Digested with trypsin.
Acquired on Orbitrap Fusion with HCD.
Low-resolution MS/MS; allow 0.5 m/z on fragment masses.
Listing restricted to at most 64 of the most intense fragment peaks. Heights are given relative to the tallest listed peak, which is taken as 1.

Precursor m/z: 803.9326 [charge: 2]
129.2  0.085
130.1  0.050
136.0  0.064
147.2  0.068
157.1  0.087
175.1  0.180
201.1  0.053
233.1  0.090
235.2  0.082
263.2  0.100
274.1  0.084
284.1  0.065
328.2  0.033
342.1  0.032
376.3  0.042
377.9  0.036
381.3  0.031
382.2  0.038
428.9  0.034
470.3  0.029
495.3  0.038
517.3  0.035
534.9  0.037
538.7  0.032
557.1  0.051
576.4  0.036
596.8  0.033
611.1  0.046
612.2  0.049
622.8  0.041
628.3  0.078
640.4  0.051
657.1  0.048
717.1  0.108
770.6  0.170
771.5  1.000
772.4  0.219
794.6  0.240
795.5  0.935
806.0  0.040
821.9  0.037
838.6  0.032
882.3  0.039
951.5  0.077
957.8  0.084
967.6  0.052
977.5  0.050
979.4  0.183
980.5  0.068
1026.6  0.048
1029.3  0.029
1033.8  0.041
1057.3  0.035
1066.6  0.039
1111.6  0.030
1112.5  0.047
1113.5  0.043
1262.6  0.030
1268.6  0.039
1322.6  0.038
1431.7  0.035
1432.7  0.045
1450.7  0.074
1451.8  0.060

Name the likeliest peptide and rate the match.
1) RQGQAVNPQPWLGR (confident)

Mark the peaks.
[(175.1, "y1"), (628.3, "y5"), (1066.6, "y9"), (1322.6, "y12"), (1450.7, "y13"), (342.1, "b3"), (470.3, "b4"), (640.4, "b6"), (979.4, "b9"), (1262.6, "b11"), (1432.7, "b13"), (717.1, "b13²⁺"), (157.1, "y1-H2O"), (328.2, "y3-NH3"), (129.2, "a1"), (612.2, "a6"), (951.5, "a9"), (794.6, "precursor-H2O²⁺"), (980.5, "b9 M+1"), (1451.8, "y13 M+1")]